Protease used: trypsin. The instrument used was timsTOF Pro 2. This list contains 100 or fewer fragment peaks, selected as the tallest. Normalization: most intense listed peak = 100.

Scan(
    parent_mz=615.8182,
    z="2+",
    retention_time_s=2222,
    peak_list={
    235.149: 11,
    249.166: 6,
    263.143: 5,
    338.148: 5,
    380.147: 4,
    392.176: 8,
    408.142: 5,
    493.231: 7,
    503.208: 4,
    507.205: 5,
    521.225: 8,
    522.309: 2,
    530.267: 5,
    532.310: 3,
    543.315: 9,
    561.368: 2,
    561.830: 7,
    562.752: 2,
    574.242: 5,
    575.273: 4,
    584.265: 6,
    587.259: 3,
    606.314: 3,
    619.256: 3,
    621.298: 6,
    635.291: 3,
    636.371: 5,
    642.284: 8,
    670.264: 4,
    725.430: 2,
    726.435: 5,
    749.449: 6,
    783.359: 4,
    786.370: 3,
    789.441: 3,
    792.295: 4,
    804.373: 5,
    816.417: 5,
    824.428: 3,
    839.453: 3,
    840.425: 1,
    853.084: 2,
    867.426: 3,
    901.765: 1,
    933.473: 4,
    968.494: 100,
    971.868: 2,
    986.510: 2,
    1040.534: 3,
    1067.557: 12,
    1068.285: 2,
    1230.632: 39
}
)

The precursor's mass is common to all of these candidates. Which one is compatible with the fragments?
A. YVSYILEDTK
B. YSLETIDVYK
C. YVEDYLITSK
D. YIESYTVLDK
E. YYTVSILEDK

Chosen: C (YVEDYLITSK).

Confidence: confident
Peaks accounted for:
y8: 968.494
precursor: 1230.632
y9: 1067.557
b3: 392.176
internal EDYL: 521.225
internal EDY: 408.142
b4: 507.205
b2: 263.143
b6: 783.359
b5: 670.264
y7: 839.453
y5: 561.368